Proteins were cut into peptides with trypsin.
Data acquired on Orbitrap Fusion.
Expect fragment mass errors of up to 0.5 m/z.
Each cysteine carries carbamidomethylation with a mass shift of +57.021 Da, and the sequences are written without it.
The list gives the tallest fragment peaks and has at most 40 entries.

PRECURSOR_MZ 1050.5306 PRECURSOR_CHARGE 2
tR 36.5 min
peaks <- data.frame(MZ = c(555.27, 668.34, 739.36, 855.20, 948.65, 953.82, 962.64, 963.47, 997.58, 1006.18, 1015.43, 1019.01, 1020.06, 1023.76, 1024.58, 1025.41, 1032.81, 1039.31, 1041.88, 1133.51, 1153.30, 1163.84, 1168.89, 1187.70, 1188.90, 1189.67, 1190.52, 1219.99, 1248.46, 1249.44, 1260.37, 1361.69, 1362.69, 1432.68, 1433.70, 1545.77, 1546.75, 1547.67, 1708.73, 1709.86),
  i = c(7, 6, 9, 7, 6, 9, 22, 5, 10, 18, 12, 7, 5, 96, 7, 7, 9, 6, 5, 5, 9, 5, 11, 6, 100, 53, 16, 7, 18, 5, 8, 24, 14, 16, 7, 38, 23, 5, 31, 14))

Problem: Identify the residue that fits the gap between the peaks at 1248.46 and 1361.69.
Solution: A difference of 113.23 is observed; it matches leucine or isoleucine (L/I), residue mass 113.08.

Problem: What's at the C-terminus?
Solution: Alanine (A)

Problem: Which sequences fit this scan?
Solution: LPEDVTLDHLDIALYSQSA
Confidence: 0.99

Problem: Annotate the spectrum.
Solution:
555.27,y5
668.34,y6
739.36,y7
1546.75,y14
1133.51,b10
1248.46,b11
1361.69,b12
1432.68,b13
1545.77,b14
1708.73,b15
962.64,b17²⁺
1006.18,b18²⁺
1249.44,b11 isotope
1362.69,b12 isotope
1433.70,b13 isotope
1547.67,y14 isotope
1709.86,b15 isotope